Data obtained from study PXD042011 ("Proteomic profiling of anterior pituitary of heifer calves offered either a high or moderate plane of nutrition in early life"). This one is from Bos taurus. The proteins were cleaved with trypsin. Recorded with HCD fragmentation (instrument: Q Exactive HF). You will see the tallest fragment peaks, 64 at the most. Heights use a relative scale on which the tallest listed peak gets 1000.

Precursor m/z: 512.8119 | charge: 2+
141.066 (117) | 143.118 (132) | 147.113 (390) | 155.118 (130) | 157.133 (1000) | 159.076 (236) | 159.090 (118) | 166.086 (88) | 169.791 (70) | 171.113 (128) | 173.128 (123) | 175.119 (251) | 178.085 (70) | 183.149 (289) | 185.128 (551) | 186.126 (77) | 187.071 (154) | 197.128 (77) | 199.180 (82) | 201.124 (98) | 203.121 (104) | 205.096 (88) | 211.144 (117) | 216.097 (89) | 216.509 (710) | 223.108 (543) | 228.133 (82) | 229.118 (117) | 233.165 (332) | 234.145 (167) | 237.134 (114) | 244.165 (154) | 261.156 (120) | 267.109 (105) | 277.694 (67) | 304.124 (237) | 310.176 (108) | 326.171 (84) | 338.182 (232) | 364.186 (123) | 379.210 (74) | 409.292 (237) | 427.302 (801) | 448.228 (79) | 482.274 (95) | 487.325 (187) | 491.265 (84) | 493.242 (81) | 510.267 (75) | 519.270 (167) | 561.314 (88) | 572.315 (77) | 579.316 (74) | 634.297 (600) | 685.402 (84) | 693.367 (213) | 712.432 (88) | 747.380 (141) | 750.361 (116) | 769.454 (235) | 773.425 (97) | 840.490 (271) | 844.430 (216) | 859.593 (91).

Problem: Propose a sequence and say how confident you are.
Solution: ALAGPQNLIK
Probability: 99%
Not ruled out: n/a

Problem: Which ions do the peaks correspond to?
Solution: 147.11 y(1); 157.13 a(2); 185.13 b(2); 487.33 y(4); 712.43 y(6); 769.45 y(7); 840.49 y(8)

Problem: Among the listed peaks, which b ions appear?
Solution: b2.

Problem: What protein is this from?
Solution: Rho guanine nucleotide exchange factor 37 (ARHGEF37, F1MJ96), residues 353 to 362.

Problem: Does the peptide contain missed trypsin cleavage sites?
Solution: No missed cleavages.